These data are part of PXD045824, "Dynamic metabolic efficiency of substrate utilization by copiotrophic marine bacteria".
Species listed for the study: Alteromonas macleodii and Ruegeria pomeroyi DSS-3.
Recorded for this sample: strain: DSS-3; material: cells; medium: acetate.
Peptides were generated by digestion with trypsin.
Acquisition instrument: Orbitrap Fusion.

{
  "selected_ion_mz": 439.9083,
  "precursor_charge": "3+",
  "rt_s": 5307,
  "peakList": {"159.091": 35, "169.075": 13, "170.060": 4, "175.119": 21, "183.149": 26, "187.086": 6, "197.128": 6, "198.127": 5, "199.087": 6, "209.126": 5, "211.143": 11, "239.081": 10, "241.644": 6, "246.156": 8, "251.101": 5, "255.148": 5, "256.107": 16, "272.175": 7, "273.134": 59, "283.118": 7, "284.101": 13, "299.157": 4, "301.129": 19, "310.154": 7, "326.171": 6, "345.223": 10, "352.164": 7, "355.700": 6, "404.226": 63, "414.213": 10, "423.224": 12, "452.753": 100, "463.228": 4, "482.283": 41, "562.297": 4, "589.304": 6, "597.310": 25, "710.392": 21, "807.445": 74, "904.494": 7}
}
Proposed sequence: NWLPPLDHVAR
Posterior probability: 0.99
Chemical formula: C61H92N18O15
Monoisotopic mass: 1316.6990 Da
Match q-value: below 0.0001
Precursor neutral mass: 1316.703 Da
Labelled peaks: Imm-W 159.09, y1 175.12, int(LP-CO) 183.15, int(LP) 211.14, y4++ 241.64, y2 246.16, a2 273.13, b2-H2O 283.12, b2-NH3 284.10, y5++ 299.16, b2 301.13, int(PLD) 326.17, y3 345.22, int(DHV) 352.16, y6++ 355.70, y7++ 404.23, b3 414.21, int(PPLD) 423.22, y8++ 452.75, int(PLDH) 463.23, y4 482.28, int(PLDHV) 562.30, y5 597.31, y6 710.39, y7 807.45, y8 904.49